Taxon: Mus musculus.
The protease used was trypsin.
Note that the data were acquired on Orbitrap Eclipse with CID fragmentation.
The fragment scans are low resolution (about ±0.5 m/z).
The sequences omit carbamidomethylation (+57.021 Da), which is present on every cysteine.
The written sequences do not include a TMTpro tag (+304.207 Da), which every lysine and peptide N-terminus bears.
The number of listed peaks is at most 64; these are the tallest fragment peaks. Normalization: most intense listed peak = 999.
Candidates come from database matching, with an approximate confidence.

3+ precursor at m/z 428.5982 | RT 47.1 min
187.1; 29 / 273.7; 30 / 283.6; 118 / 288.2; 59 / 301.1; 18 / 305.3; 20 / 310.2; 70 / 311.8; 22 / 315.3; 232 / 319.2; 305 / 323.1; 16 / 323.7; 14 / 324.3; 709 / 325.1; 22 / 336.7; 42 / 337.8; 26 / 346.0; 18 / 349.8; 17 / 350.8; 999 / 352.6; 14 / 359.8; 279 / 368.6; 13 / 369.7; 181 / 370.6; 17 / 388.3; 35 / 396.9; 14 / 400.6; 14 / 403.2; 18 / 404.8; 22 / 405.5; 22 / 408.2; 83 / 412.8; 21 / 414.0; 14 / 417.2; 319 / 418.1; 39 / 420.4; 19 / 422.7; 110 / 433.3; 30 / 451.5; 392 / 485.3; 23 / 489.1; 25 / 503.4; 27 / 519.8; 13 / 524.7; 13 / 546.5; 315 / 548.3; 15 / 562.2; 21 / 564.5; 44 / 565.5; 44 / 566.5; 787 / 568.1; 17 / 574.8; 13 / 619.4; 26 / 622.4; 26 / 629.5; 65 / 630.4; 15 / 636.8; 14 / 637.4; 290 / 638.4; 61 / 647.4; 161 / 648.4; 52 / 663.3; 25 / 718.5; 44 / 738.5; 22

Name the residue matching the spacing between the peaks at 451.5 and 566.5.
The gap amounts to 115.0; the matching residue is aspartate (D) at residue mass 115.0.

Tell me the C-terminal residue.
That is lysine (K).

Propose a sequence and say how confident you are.
LTGAADK
Estimated confidence: 99%
Also possible: -

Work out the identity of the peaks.
350.8 b_5-H2O 2+, 566.5 y_2, 324.3 b_4 2+, 451.5 y_1, 417.2 b_6 2+, 319.2 y_3 2+, 637.4 y_3, 359.8 b_5 2+, 315.3 b_4-H2O 2+, 647.4 b_4, 283.6 y_2 2+, 422.7 parent-H2O 3+, 408.2 b_6-H2O 2+, 629.5 b_4-H2O, 638.4 y_3 M+1, 648.4 b_4 M+1, 718.5 b_5, 630.4 b_4-H2O M+1

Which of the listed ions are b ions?
b4, b5 and b6.

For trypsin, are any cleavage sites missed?
The peptide contains none.

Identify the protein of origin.
Gamma-butyrobetaine dioxygenase (Bbox1, Q924Y0), residues 152 to 158.

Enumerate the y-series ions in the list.
y1, y2 and y3.